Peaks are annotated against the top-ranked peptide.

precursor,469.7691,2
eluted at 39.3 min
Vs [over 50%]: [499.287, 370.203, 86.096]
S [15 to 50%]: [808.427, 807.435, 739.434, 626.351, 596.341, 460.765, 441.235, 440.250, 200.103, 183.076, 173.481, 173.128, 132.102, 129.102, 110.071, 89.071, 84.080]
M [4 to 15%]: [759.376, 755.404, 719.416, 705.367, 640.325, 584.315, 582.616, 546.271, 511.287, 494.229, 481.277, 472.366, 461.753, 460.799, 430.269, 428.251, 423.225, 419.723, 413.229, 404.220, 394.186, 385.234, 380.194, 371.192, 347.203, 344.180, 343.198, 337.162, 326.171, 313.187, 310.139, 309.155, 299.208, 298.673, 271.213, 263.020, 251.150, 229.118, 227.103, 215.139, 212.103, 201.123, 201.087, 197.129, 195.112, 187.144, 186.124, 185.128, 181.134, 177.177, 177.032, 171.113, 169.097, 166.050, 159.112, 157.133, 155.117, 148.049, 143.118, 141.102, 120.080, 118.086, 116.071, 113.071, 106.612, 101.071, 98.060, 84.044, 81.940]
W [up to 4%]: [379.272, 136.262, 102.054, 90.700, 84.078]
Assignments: 86.096: immonium L/I, 499.287: b5+, 84.080: immonium K-NH3, 440.250: y4+, 807.435: b8+, 460.765: parent-H2O++, 596.341: b6+, 132.102: y1+, 343.198: y3+, 229.118: y2-NH3+, 423.225: y4-NH3+, 428.251: b4+, 404.220: b8++, 511.287: y5+, 326.171: y3-NH3+, 309.155: internal-PPN, 481.277: b5-H2O+, 299.208: b3+, 347.203: b7++, 298.673: b6++, 371.192: internal-VAEA, 84.044: immonium E-H2O, 380.194: internal-APPN, 640.325: y6+, 271.213: a3+, 102.054: immonium E
Best match: KVAEAPPNL (near certain)
Modified residues: none
Molecular formula: C42H71N11O13
Monoisotopic mass: 937.5233 Da
Error: +0.4 ppm
Bond coverage: 6 of 8
Source protein: FHF complex subunit HOOK-interacting protein 1A (FHIP1A, Q05DH4)
Protein positions: 988-996
Protein's organism: Homo sapiens
Measured neutral mass: 937.524 Da

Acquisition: The sample derives from Homo sapiens. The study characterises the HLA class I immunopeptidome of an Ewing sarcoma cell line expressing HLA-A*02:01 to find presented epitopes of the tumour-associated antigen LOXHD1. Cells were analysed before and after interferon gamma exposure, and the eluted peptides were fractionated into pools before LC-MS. Sample details: run type: fraction series; strain: SK-N-MC expressing HLA-A*02:01; material: cells; health: Ewing sarcoma; treatment: interferon gamma; dose: 100 IU/mL; time: 24 h; extract: HLA class I peptides (bb7.2 immunoprecipitation); fraction: 3. No protease was added before measurement. The spectra come from Orbitrap Fusion, and fragmentation was by HCD.